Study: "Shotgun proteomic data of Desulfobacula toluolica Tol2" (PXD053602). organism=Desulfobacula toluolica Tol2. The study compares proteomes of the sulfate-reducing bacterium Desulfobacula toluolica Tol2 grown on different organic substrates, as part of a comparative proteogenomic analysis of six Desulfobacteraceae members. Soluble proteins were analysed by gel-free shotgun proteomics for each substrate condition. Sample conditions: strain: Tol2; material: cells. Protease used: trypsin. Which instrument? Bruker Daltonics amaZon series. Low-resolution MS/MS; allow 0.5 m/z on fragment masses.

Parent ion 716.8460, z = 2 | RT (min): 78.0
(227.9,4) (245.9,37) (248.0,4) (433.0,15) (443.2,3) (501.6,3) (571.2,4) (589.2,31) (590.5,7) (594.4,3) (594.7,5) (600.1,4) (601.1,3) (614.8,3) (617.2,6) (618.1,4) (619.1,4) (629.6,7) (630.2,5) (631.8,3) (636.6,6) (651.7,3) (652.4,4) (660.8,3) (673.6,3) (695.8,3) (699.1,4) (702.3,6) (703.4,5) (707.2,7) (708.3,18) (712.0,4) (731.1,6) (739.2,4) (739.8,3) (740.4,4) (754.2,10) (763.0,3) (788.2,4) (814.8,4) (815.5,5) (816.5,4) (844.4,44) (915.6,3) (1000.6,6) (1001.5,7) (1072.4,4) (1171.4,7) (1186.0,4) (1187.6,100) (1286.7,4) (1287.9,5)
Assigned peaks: 245.9 y(2), 433.0 b(4), 571.2 y(5)-H2O, 589.2 y(5), 600.1 b(6)-H2O, 702.3 y(6), 731.1 b(7), 815.5 y(7), 844.4 b(8), 1000.6 y(9), 1072.4 b(10), 1187.6 b(11)
Peptide candidates:
1) MGEDGKLLPMDVK - 99%
Mods: none
Molecular formula: C61H105N15O20S2
Error: -22.8 ppm
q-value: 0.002
Protein: Co-chaperonin GroES (groS, K0NEL5)
Residues: 48-60
Residues whose order the peaks leave open: M1-D4, G5-K6, P9-M10, V12-K13